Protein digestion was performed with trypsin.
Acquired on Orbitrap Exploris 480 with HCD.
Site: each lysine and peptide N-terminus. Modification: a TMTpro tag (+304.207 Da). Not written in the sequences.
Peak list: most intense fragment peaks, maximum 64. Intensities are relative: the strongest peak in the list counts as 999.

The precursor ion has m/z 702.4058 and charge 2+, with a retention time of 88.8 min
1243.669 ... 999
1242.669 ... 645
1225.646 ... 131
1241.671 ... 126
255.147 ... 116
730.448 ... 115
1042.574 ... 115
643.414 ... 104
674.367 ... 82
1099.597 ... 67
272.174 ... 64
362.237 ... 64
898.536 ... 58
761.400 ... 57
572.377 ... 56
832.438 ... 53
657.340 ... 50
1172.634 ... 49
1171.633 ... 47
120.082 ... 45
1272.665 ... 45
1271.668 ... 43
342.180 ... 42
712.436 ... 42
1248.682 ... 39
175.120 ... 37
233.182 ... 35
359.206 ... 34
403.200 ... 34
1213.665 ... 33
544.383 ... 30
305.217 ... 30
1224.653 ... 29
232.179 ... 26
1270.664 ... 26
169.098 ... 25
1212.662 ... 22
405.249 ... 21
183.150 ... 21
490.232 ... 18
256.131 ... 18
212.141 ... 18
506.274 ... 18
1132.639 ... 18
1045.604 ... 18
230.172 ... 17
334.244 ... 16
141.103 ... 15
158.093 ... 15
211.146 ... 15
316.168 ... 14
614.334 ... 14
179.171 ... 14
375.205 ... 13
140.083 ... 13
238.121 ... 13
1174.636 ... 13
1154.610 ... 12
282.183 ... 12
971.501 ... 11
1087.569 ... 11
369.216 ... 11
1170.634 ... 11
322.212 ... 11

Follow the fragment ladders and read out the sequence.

The precursor m/z of 702.4058 at charge 2+ translates to a neutral mass of 1402.797 Da.

y series, C-terminal residue first, counted from water plus a proton (19.018):
y1 175.120: +156.102 = R
y2 272.174: +97.054 = P
y3 359.206: +87.032 = S
y4 506.274: +147.068 = F
y6 674.367: +168.093 = a gap, perhaps A + P
y7 761.400: +87.033 = S
y8 832.438: +71.038 = A
y10 1042.574: +210.136 = a gap, perhaps L/I + P
Spacing between the final y ion and MH+: 361.23 = G with the terminal +304.21

b fragments, read from the N-terminus, starting with one proton (1.007):
b1 362.237: +361.230 = G with the terminal +304.21
b3 572.377: +210.140 = a gap, perhaps L/I + P
b4 643.414: +71.037 = A
b5 730.448: +87.034 = S
b7 898.536: +168.088 = a gap, perhaps A + P
b8 1045.604: +147.068 = F
b9 1132.639: +87.035 = S
MH+ minus water minus the last b ion: 253.15 = a gap, perhaps P + R

From these steps alone: G[gap 210.140]AS[gap 168.088]FSPR.

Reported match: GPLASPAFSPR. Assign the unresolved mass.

Gap 210.140 -> PL (210.137)
Gap 168.088 -> PA (168.090)
The whole peptide comes to 1402.789 Da, against 1402.797 measured.

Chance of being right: 99%
Peak labels:
175.120 → y1
272.174 → y2
359.206 → y3
506.274 → y4
674.367 → y6
761.400 → y7
832.438 → y8
1042.574 → y10
362.237 → b1
572.377 → b3
643.414 → b4
730.448 → b5
898.536 → b7
1045.604 → b8
1132.639 → b9
158.093 → y1-NH3
255.147 → y2-NH3
342.180 → y3-NH3
657.340 → y6-NH3
712.436 → b5-H2O
334.244 → a1
544.383 → a3
238.121 → int ASP-H2O
256.131 → int ASP
282.183 → int PLA
316.168 → int PAF
369.216 → int PLAS
403.200 → int SPAF
120.082 → imm(F)
305.217 → tag ion